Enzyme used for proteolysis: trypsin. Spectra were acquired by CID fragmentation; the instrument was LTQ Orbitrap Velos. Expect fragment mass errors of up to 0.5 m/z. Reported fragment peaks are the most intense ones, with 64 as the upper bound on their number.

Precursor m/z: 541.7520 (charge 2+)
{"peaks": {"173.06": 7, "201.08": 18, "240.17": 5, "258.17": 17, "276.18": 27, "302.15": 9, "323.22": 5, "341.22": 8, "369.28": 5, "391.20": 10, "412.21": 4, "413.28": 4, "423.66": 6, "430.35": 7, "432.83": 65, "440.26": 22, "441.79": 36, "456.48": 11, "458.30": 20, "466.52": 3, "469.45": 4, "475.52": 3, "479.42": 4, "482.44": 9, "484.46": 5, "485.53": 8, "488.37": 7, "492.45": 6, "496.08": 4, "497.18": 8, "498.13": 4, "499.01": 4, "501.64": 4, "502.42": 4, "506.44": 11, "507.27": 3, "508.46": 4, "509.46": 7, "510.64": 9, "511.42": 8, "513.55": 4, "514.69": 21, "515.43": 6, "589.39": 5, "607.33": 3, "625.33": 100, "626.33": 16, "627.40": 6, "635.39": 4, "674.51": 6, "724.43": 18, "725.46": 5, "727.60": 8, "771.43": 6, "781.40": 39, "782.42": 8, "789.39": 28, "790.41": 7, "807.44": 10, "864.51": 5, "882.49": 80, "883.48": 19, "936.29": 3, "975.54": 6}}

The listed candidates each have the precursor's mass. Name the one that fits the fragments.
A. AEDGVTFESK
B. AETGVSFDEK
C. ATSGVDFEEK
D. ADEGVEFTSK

Choice B, AETGVSFDEK.

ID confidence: 0.99
Assigned peaks: 173.06: a2; 201.08: b2; 258.17: y2-18; 276.18: y2; 302.15: b3; 341.22: b4-18; 391.20: y3; 432.83: y8-18^2; 440.26: b5-18; 441.79: y8^2; 458.30: b5; 506.44: y9^2; 607.33: y5-18; 625.33: y5; 626.33: y5 M+1; 724.43: y6; 725.46: y6 M+1; 781.40: y7; 782.42: y7 M+1; 789.39: b8-18; 790.41: b8-18 M+1; 807.44: b8; 864.51: y8-18; 882.49: y8; 883.48: y8 M+1